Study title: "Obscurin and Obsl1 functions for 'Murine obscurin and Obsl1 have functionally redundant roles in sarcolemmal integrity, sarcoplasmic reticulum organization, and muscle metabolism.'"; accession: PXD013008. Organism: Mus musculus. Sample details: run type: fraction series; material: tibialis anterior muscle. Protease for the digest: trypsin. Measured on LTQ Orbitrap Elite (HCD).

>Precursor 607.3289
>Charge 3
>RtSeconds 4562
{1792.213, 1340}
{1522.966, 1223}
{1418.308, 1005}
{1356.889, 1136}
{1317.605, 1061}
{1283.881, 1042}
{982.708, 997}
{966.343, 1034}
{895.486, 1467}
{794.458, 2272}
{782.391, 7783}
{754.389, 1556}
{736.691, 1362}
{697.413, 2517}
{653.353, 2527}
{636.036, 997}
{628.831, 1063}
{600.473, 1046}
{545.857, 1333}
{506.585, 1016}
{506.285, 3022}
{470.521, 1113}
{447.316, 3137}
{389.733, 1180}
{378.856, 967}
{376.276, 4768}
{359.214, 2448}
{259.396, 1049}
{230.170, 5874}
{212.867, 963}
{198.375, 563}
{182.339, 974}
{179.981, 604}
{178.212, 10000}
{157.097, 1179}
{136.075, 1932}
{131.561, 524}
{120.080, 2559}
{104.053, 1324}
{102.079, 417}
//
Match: [TMT6plex]-EFFEIMPSYAK[TMT6plex]
Chance of being right: 99%
PTMs: a TMT 6/10/11-plex tag on the N-terminus and a TMT 6/10/11-plex tag on K11
Precursor error: +0.9 ppm
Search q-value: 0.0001
Organism: Mus musculus
Neutral mass: 1818.965 Da
Order not shown by the fragments: S8-Y9
Matched peaks:
m/z 104.053: Imm-M
m/z 120.080: Imm-F
m/z 136.075: Imm-Y
m/z 230.170: cleaved tag
m/z 359.214: b1
m/z 376.276: y1
m/z 447.316: y2
m/z 506.285: b2
m/z 653.353: b3
m/z 697.413: y4
m/z 782.391: b4
m/z 794.458: y5
m/z 895.486: b5